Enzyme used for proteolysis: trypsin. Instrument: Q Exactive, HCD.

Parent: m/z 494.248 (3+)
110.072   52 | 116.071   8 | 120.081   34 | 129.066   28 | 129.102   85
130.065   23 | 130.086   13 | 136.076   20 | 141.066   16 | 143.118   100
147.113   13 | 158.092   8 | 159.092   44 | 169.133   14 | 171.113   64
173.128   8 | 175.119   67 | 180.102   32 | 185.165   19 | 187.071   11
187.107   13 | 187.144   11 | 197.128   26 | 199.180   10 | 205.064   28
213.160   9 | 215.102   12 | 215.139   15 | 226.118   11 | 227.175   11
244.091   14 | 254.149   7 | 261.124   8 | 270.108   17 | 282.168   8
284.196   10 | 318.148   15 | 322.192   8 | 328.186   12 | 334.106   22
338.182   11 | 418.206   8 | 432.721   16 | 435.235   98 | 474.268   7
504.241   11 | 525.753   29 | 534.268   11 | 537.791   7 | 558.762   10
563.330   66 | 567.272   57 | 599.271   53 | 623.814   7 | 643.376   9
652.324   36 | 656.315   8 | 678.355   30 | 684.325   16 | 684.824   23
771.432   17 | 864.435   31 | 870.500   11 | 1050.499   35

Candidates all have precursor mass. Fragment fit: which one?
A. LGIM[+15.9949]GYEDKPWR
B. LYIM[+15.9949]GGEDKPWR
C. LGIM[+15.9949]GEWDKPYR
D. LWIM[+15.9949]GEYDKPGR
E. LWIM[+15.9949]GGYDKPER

The answer is C.

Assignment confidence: confident
Labelled peaks: 136.076 is immonium Y | 143.118 is a2 | 158.092 is y1-NH3 | 159.092 is immonium W | 171.113 is b2 | 175.119 is y1 | 187.071 is internal GE | 205.064 is internal M[+15.9949]G | 261.124 is internal IM[+15.9949] | 282.168 is y4 2+ | 284.196 is b3 | 318.148 is internal GIM[+15.9949] | 334.106 is internal M[+15.9949]GE | 338.182 is y2 | 418.206 is y3-NH3 | 432.721 is y6 2+ | 435.235 is y3 | 504.241 is internal DKPY | 525.753 is y8 2+ | 563.330 is y4 | 567.272 is y9-CH4SO 2+ | 599.271 is y9 2+ | 652.324 is y11-CH4SO 2+ | 678.355 is y5 | 684.325 is y11 2+ | 684.824 is y11 2+ 13C | 864.435 is y6 | 1050.499 is y8